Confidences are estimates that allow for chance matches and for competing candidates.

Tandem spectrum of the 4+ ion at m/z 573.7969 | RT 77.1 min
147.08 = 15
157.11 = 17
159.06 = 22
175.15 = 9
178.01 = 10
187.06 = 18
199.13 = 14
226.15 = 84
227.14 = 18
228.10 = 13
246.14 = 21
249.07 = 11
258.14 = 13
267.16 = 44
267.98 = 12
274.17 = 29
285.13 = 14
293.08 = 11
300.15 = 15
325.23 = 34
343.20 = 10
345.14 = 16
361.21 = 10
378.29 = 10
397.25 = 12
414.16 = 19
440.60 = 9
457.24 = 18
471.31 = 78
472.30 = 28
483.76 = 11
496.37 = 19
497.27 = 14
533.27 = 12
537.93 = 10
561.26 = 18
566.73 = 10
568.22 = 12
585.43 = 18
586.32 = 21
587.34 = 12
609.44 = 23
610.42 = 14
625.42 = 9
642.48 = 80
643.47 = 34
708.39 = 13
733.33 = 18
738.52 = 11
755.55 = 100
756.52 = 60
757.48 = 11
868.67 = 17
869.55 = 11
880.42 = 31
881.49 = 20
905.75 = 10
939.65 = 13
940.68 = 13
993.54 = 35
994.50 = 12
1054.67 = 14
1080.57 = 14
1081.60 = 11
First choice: FFEHFGDLSSADAILGNPKVK, confident, 99%
Mods: none; Theoretical neutral mass: 2291.1586 Da; Error: -0.1 ppm; Observed mass: 2291.158 Da
Fragment annotation:
* 147.08 = y1
* 246.14 = y2
* 471.31 = y4
* 585.43 = y5
* 642.48 = y6
* 755.55 = y7
* 378.29 = y7(2+)
* 868.67 = y8
* 939.65 = y9
* 1054.67 = y10
* 561.26 = b4
* 708.39 = b5
* 880.42 = b7
* 993.54 = b8
* 1080.57 = b9
* 625.42 = y6-NH3
* 738.52 = y7-NH3
* 267.16 = a2
* 533.27 = a4
* 472.30 = y4 isotope
* 643.47 = y6 isotope
* 756.52 = y7 isotope
* 869.55 = y8 isotope
* 881.49 = b7 isotope
* 994.50 = b8 isotope
* 1081.60 = b9 isotope

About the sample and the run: Digest: trypsin. Tandem mass spectra were obtained by HCD. Fragment tolerance: 0.5 m/z.